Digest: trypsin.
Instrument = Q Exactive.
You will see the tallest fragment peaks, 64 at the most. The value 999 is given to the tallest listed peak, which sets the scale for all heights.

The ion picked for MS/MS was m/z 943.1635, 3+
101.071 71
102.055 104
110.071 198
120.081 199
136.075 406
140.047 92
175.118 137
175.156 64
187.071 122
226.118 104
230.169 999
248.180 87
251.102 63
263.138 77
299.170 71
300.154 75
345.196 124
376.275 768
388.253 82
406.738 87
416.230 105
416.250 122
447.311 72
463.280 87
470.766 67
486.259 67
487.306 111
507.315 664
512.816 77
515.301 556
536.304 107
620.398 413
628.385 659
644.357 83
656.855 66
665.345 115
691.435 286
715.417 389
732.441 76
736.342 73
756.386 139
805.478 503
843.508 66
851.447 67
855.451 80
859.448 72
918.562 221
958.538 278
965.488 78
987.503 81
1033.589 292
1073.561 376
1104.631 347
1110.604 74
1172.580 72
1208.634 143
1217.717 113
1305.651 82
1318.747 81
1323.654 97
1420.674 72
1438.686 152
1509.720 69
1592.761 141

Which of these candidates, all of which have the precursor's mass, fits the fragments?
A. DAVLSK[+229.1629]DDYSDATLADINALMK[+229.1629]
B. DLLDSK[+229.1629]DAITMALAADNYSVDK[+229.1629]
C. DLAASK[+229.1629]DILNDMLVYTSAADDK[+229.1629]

Chosen: A (DAVLSK[+229.1629]DDYSDATLADINALMK[+229.1629]). The number of matched b and y ions is 18 for A, 1 for B and 2 for C.

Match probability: 99%
Peaks accounted for: imm(Y) 136.075, b2 187.071, tag ion 230.169, internal YS 251.102, internal INA 299.170, internal LAD 300.154, y1 376.275, b7-H2O++ 470.766, b5 486.259, y2 507.315, y3 620.398, y4 691.435, y5 805.478, b6 843.508, y6 918.562, b7 958.538, y7 1033.589, b8 1073.561, y8 1104.631, y9 1217.717, b10-H2O 1305.651, y10 1318.747, b10 1323.654, b11-H2O 1420.674, b11 1438.686, b12 1509.720, b13-H2O 1592.761